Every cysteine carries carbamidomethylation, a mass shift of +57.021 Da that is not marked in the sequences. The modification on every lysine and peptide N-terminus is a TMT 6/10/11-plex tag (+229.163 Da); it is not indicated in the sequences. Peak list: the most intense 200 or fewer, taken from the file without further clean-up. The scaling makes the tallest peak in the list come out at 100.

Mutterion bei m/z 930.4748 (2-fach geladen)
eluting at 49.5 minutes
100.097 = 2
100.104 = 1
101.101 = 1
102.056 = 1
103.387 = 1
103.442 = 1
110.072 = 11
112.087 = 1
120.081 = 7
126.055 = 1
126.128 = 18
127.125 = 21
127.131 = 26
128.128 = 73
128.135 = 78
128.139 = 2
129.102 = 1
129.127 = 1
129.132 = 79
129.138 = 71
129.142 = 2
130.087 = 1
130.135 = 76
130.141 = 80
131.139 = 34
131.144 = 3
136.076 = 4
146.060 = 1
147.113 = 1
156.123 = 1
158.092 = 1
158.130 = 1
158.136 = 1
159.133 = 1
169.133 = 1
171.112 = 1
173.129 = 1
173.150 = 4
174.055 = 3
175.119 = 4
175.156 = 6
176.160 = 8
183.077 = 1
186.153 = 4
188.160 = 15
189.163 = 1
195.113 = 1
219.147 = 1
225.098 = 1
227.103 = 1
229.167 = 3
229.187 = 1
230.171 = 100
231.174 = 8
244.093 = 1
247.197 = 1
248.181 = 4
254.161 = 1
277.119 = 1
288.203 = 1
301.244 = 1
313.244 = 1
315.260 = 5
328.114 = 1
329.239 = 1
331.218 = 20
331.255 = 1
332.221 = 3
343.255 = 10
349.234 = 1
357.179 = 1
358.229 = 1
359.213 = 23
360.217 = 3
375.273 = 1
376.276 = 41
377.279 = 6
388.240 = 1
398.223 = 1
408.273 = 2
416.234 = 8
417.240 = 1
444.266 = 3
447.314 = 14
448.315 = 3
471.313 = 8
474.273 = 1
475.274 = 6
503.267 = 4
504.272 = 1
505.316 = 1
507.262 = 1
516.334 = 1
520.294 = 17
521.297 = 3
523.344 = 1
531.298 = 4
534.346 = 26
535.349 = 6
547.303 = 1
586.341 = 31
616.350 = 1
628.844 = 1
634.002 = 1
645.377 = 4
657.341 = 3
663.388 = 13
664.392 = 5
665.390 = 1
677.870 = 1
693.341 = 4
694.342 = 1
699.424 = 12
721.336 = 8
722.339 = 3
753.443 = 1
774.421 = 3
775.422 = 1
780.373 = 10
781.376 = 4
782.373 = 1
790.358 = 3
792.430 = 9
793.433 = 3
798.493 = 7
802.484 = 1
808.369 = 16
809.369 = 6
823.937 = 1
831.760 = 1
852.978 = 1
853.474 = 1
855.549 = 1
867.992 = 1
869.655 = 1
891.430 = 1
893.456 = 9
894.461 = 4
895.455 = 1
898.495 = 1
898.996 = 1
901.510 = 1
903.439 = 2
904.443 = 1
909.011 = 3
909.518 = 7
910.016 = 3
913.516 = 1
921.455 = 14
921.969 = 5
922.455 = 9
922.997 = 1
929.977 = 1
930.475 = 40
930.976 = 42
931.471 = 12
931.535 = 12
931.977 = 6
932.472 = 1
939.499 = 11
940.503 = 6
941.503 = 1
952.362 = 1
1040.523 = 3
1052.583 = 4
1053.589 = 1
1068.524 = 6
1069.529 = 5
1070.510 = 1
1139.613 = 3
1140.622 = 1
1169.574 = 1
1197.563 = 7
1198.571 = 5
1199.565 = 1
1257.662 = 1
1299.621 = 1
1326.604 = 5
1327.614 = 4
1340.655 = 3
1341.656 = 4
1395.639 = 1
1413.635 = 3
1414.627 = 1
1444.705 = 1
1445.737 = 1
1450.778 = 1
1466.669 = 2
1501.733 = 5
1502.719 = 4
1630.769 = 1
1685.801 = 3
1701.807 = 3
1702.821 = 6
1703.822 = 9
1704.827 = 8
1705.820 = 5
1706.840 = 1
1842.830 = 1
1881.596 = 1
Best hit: EGSW[Dioxidation]SLFEESAK (90%)
Modified residues: dioxidation on W4; Calculated mass: 1858.9355 Da; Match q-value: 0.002; Order not fixed by the main ion series: none
Peak annotations:
imm. E: 102.056
imm. F: 120.081
reporter ion: 126.128
reporter ion: 127.125
reporter ion: 127.131
reporter ion: 128.128
reporter ion: 128.135
reporter ion: 128.139
reporter ion: 129.127
reporter ion: 129.132
reporter ion: 129.138
reporter ion: 129.142
reporter ion: 130.135
reporter ion: 130.141
reporter ion: 131.139
reporter ion: 131.144
whole tag: 230.171
whole tag M+1: 231.174
int. FE: 277.119
a1: 331.218
a1 M+1: 332.221
b1: 359.213
b1 M+1: 360.217
y1: 376.276
y1 M+1: 377.279
a2: 388.240
b2-H2O: 398.223
b2: 416.234
b2 M+1: 417.240
y2: 447.314
y2 M+1: 448.315
a3: 475.274
b3: 503.267
b3 M+1: 504.272
y3-H2O: 516.334
y3: 534.346
y3 M+1: 535.349
y4-H2O: 645.377
y4: 663.388
y4 M+1: 664.392
y4 M+2: 665.390
a4: 693.341
a4 M+1: 694.342
b4: 721.336
b4 M+1: 722.339
y5-H2O: 774.421
y5-H2O M+1: 775.422
a5: 780.373
a5 M+1: 781.376
a5 M+2: 782.373
b5-H2O: 790.358
y5: 792.430
y5 M+1: 793.433
b5: 808.369
b5 M+1: 809.369
a6: 893.456
a6 M+1: 894.461
b6-H2O: 903.439
b6-H2O M+1: 904.443
b6: 921.455
p-NH3^2: 921.969
b6 M+1: 922.455
p^2: 930.475
p^2 M+1: 930.976
p^2 M+2: 931.471
p^2 M+3: 931.977
y6: 939.499
y6 M+1: 940.503
y6 M+2: 941.503
a7: 1040.523
y7: 1052.583
y7 M+1: 1053.589
b7: 1068.524
b7 M+1: 1069.529
y8: 1139.613
y8 M+1: 1140.622
a8: 1169.574
b8: 1197.563
b8 M+1: 1198.571
b8 M+2: 1199.565
b9: 1326.604
b9 M+1: 1327.614
y9-NH3: 1340.655
y9-NH3 M+1: 1341.656
b10-H2O: 1395.639
b10: 1413.635
b10 M+1: 1414.627
y10: 1444.705
b11-H2O: 1466.669
y11: 1501.733

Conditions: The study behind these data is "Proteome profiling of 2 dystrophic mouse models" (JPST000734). Organism(s): Mus musculus. Muscle cryosections lysed in SDS, filter-aided digestion with trypsin, TMT10plex labelling, IPG-IEF pH 3.7-4.9 peptide fractionation; nanoLC C18 with DMSO/formic acid gradient, Q Exactive data-dependent top-5 HCD. Recorded for this sample: strain: C57BL/6 background; material: tibialis anterior muscle; health: mixed: healthy and Duchenne muscular dystrophy models; time: 16 weeks of age; multiplexed genotypes: wild type, mdx, mdx52 (3 mice each); fraction: IEF fraction 33. Proteins were digested with trypsin. MS/MS on Q Exactive, fragmentation by HCD.